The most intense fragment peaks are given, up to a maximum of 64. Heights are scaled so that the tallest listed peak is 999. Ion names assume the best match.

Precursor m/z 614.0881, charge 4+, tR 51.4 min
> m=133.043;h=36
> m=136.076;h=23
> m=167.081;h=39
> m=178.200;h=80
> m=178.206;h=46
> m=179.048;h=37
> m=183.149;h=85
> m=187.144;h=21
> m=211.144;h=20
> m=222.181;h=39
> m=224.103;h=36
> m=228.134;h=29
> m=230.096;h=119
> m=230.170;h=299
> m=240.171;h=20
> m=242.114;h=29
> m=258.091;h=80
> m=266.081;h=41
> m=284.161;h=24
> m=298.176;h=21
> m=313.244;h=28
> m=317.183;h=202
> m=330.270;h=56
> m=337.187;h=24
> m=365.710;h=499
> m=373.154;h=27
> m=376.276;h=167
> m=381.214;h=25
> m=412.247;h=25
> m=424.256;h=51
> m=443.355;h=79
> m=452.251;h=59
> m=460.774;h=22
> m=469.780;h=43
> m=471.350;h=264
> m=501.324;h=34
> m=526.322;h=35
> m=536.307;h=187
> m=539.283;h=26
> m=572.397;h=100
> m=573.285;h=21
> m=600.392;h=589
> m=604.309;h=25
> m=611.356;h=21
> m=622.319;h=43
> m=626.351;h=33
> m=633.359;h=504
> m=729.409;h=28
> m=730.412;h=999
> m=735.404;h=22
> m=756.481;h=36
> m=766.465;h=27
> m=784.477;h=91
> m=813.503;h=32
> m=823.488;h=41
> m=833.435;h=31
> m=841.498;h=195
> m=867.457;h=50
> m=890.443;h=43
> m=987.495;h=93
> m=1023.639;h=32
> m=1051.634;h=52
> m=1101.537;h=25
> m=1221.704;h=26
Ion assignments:
- y_1, 376.276
- y_2, 536.307
- y_3, 633.359
- y_3++, 317.183
- y_4, 730.412
- y_4++, 365.710
- y_5, 890.443
- y_6, 987.495
- y_7, 1101.537
- b_2, 471.350
- b_3, 600.392
- b_5, 784.477
- b_6, 841.498
- b_7++, 469.780
- b_8, 1051.634
- b_8++, 526.322
- b_5-H2O, 766.465
- b_6-H2O, 823.488
- b_6-H2O++, 412.247
- b_7-H2O++, 460.774
- b_10-H2O, 1221.704
- b_10-H2O++, 611.356
- a_1, 330.270
- a_2, 443.355
- a_3, 572.397
- a_5, 756.481
- a_6, 813.503
- a_8, 1023.639
- internal-PI-CO, 183.149
- internal-PI, 211.144
- internal-PSG-H2O, 224.103
- internal-IN, 228.134
- internal-PC[+57.0215]-CO, 230.096
- internal-PSG, 242.114
- internal-PC[+57.0215], 258.091
- internal-PIS, 298.176
- internal-PSGPI, 452.251
- internal-PSGPIS, 539.283
- internal-PISTIN, 626.351
- imm. C(cam), 133.043
- cleaved tag, 230.170
Top hit: K[+229.1629]LEPSGPISTINPC[+57.0215]PPC[+57.0215]K[+229.1629], probability 90% or [+229.1629]-KLEPSGPISTINPC[+57.0215]PPC[+57.0215]K[+229.1629], probability 5%
These differ only in where the modification sits.
PTMs: a TMT 6/10/11-plex tag on K1, carbamidomethylation on C14, carbamidomethylation on C17 and a TMT 6/10/11-plex tag on K18; Chemical formula: C102[13C]8H183N25[15N]2O31S2; Calculated mass: 2452.3224 Da; Backbone bonds with an ion: 13 of 17; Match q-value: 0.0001; Stretches of unproven order: K1-L2, P4-S5, S9-I11

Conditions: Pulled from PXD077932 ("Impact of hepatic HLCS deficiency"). The origin of the sample is Mus musculus. Conditions of this sample: run type: fraction series; material: liver; genotype: Hlcs floxed; time: 24 h fasted; tmt mix: eGFP-injected control and iCre-injected Hlcs liver knockout; fraction: 5. The digest was prepared with trypsin. Note that the data were acquired on Orbitrap Fusion Lumos with HCD fragmentation.